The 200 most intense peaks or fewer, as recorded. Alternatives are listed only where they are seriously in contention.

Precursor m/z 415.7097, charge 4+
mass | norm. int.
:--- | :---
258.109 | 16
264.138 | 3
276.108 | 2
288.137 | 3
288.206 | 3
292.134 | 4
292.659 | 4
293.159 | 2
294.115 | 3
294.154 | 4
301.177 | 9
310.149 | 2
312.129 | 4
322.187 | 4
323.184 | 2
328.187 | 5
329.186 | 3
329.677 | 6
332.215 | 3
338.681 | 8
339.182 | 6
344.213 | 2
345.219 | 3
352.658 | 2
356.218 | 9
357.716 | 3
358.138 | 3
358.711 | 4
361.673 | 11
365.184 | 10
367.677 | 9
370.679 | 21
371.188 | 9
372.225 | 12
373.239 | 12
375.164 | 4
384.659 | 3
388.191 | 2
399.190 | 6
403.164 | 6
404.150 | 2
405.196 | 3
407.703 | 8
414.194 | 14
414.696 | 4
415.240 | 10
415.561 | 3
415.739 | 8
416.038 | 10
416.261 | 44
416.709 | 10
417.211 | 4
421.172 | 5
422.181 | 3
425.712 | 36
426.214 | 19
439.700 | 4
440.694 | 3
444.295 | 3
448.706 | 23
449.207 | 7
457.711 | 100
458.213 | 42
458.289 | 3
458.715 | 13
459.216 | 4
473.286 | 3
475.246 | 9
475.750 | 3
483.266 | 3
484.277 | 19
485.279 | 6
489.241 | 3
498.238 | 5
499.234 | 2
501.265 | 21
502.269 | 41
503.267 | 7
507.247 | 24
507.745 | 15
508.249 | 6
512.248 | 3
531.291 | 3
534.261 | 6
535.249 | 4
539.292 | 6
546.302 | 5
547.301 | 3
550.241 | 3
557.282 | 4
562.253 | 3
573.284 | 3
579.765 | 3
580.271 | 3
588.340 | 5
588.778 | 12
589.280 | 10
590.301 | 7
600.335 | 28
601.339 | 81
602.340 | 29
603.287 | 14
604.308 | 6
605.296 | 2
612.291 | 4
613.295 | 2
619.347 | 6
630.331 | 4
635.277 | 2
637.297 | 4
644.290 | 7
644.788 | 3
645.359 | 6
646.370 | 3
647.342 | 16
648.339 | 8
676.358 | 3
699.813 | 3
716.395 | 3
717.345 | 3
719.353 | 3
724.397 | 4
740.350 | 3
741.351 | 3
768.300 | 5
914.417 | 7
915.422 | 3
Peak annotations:
457.711  y8++
458.213  y8++ 13C
425.712  y8-CH4SO++
507.247  y9++
448.706  y8-H2O++
370.679  y6++
426.214  y8-CH4SO++ 13C
484.277  b4
647.342  b5
507.745  y9++ 13C
603.287  y5
458.715  y8++ 13C2
588.778  y10++
361.673  y6-H2O++
365.184  y3
589.280  y10++ 13C
356.218  b3
475.246  y9-CH4SO++
338.681  y6-CH4SO++
914.417  y8
644.290  y11-NH3++
449.207  y8-H2O++ 13C
339.182  y6-CH4SO++ 13C
403.164  internal-EQY-H2O
619.347  a5
539.292  y5-CH4SO
508.249  y9++ 13C2
485.279  b4 13C
498.238  y9-H2O++
421.172  internal-EQY
312.129  internal-SSH
459.216  y8++ 13C3
475.750  y9-CH4SO++ 13C
740.350  y6
915.422  y8 13C
676.358  y6-CH4SO
644.788  y11-NH3++ 13C
741.351  y6 13C
310.149  internal-THA
Interpretation: LIEQYVSSHTHAM[+15.9949]K (confidence 0.99)
Monoisotopic mass: 1658.8086 Da
Precursor error: +0.6 ppm
Matched intensity: 45%
Bond coverage: 7 of 13
Precursor neutral mass: 1658.810 Da
Stretches of unproven order: L1-E3, T10-H11, A12-K14
Likely interfering peptide: DLVEGAPK (2+), giving b3 328.187, y4 372.225, y5 501.265, y6 600.335

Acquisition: The protease used was trypsin. Precursors were fragmented using HCD; instrument: Orbitrap Exploris 480.